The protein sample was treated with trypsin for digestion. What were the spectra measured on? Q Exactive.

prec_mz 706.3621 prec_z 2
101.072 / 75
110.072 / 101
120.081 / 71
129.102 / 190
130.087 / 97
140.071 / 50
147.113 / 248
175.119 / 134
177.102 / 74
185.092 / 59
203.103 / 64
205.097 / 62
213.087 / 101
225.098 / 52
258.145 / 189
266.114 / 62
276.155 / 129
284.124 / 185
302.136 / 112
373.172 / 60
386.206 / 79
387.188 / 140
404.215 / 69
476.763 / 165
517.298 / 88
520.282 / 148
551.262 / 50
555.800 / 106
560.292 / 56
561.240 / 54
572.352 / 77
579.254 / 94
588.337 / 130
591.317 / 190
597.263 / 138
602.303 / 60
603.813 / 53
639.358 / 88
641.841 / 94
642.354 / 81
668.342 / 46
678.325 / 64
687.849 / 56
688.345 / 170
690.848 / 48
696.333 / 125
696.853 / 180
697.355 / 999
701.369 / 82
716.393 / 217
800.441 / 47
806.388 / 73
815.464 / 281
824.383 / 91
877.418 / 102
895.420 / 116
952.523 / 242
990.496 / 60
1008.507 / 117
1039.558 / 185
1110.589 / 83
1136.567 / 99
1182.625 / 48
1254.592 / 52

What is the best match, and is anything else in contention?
{"ETAASHVQALQEK": "confident"}

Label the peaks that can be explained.
imm(Q) 101.07; imm(H) 110.07; y(1)-H2O 129.10; y(1)-NH3 130.09; y(1) 147.11; a(2) 203.10; b(2)-H2O 213.09; int SH 225.10; y(2)-H2O 258.15; y(2) 276.16; b(3)-H2O 284.12; b(3) 302.14; b(4) 373.17; y(3)-H2O 386.21; y(3)-NH3 387.19; y(3) 404.22; y(8) 2+ 476.76; y(4) 517.30; y(9) 2+ 520.28; y(10) 2+ 555.80; b(6)-H2O 579.25; y(5) 588.34; y(11) 2+ 591.32; b(6) 597.26; y(12) 2+ 641.84; b(7)-H2O 678.33; b(7) 696.33; parent-H2O 2+ 697.36; y(6) 716.39; b(8)-H2O 806.39; y(7) 815.46; b(8) 824.38; b(9)-H2O 877.42; b(9) 895.42; y(8) 952.52; b(10)-H2O 990.50; b(10) 1008.51; y(9) 1039.56; y(10) 1110.59; b(11) 1136.57

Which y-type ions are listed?
y1, y2, y3, y4, y5, y6, y7, y8, y9, y10, y11 and y12.